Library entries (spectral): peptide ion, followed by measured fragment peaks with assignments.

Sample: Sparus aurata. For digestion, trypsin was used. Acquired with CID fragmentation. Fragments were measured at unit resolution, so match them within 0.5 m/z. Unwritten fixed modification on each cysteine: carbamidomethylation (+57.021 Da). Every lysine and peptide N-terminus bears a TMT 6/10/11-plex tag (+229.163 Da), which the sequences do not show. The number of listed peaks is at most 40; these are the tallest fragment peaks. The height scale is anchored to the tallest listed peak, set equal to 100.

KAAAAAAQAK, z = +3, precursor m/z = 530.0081
279.18 6
329.89 8 b2++
351.34 9
365.42 27 b3++
376.24 33 y1
377.32 5 y1 isotope
400.79 25 b4++
401.48 13
422.48 8
432.03 8
435.88 10
436.55 76 b5++
447.30 52 y2
448.45 10 y2 isotope
457.76 5
471.89 99 b6++
472.58 30
507.31 82 b7++
508.12 62
516.01 19
523.61 10
524.58 67
557.54 15
558.45 11
571.65 100 b8++
575.45 38 y3
576.50 9 y3 isotope
606.86 40 b9++
607.58 31
646.48 30 y4
647.47 9 y4 isotope
680.08 6
714.84 12
715.95 38
716.61 12
717.46 47 y5
718.54 11 y5 isotope
788.53 7 y6
859.60 5 y7
1013.53 6 b7
Match probability: 99%

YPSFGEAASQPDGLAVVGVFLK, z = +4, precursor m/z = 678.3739
376.30 30 y1
377.29 3 y1 isotope
489.44 11 y2
490.48 2
491.36 2
526.84 14 b8++
570.33 15 b9++
625.05 4
625.83 3
634.36 28 b10++
635.35 2
636.55 5 y3
640.58 5
659.42 3
669.58 4
686.61 1
692.40 11
713.39 4
714.03 2
722.64 22 y12++
723.65 2
735.57 4 y4
740.87 2
741.48 37
773.08 6
779.15 100
780.29 3
786.70 2 y13++
792.55 1
808.24 2
809.35 1
829.66 2
830.38 3 y14++
865.56 1
910.50 2
955.55 2
988.64 3 b18++
1068.37 6
1069.41 3
1111.63 2
Match probability: 99%